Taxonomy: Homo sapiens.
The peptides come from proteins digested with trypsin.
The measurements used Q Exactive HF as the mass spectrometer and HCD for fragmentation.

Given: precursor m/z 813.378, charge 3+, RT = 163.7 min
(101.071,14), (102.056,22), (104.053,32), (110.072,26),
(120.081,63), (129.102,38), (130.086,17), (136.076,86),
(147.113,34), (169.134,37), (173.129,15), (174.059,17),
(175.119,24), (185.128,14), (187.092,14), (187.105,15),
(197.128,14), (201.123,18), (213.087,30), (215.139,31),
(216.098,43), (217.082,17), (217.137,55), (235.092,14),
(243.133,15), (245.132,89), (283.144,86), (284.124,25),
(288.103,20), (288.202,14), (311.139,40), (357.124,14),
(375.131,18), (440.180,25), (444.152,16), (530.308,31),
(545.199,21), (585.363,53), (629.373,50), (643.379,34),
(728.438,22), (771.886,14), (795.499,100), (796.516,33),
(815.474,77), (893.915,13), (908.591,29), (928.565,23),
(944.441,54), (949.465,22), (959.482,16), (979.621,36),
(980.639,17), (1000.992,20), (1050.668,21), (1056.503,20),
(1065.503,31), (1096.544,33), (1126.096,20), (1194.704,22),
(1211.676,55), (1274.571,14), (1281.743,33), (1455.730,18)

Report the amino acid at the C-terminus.
The residue is arginine (R).

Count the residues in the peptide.
Peptide length = 22 residues.

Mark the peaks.
175.12	y_1
288.20	y_2
530.31	y_4
629.37	y_5
728.44	y_6
815.47	y_7
928.57	y_8
1211.68	y_11
174.06	b_1
288.10	b_2
375.13	b_3
357.12	b_3-H2O
444.15	b_4-H2O
545.20	b_5-H2O
284.12	internal-PDA
101.07	imm(Q)
102.06	imm(E)
104.05	imm(M)

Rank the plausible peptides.
(+42.01)-MNSSTSTMSEEPDALSVVNQLR (secure, 99%)
Likely co-fragmented peptide: LMVSGSAALPLPVLEK (2+, m/z 812.97): y_1 147.11, b_2 245.13, y_5 585.36, y_7 795.50, y_9 979.62, y_12 1194.70, y_13 1281.74